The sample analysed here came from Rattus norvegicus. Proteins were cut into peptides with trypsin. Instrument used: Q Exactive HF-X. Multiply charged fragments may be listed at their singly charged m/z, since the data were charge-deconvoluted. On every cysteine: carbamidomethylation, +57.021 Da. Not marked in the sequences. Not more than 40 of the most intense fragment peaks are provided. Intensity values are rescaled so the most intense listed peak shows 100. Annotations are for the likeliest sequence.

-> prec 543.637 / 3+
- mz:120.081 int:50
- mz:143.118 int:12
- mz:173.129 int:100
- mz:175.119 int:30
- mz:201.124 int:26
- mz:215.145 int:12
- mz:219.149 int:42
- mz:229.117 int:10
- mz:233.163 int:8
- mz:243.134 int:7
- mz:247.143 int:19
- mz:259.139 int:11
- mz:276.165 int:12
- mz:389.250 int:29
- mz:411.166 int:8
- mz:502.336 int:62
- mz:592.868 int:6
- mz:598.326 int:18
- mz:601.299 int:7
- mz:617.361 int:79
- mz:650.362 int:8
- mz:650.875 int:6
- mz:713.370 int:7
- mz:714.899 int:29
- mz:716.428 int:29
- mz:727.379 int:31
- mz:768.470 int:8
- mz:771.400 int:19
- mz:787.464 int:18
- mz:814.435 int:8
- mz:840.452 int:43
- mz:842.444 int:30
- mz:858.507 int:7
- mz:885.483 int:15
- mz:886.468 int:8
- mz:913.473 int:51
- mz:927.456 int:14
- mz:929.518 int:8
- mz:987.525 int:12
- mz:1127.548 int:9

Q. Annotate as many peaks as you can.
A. a2 = 173.129 | y1 = 175.119 | b2 = 201.124 | DL internal = 229.117 | LE internal = 243.134 | y2-NH3 = 259.139 | y2 = 276.165 | y3 = 389.250 | y4 = 502.336 | y11++ = 592.868 | b5 = 601.299 | y5 = 617.361 | y12++ = 650.362 | y13++ = 714.899 | y6 = 716.428 | b7 = 771.400 | y7 = 787.464 | b8 = 842.444 | y8 = 858.507 | a9 = 885.483 | b9 = 913.473 | b11 = 1127.548

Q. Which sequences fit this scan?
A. SLEDRVAAAVDLITR
Confidence: 0.99